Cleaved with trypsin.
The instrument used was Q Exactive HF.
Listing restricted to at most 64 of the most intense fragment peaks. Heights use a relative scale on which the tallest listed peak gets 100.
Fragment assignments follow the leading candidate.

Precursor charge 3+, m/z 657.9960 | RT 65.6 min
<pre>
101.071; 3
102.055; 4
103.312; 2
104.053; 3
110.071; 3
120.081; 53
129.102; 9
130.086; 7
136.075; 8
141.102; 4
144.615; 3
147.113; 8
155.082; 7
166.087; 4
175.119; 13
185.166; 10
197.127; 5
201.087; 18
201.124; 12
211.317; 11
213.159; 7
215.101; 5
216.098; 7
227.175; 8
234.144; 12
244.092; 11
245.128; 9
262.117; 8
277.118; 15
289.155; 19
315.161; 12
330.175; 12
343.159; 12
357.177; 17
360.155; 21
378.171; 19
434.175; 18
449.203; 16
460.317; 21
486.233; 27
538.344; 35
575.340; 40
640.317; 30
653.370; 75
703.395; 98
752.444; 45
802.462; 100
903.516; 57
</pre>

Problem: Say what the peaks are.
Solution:
- 147.113: y1 +K
- 234.144: y2 +S
- 460.317: y4 +LL
- 575.340: y5 +D
- 703.395: y6 +Q
- 802.462: y7 +V
- 903.516: y8 +T
- 201.087: b2 +AE
- 129.102: y1-H2O
- 130.086: y1-NH3
- 201.124: int(TV)
- 216.098: int(NT)
- 227.175: int(LL)
- 244.092: int(QD)
- 262.117: int(FN)
- 277.118: int(EF)
- 343.159: int(VQD)
- 357.177: int(QDL)
- 101.071: Q immonium
- 102.055: E immonium
- 104.053: M immonium
- 120.081: F immonium

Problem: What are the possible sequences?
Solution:
* AEFETVMFNTVQDLLSK	98%

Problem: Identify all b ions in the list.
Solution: b2.

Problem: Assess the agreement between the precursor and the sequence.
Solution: We calculate m/z 657.9959, so the error is +0.1 ppm.

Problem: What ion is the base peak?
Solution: Peak m/z 802.462 -> y7: the last 7 residues (VQDLLSK), charge 1+.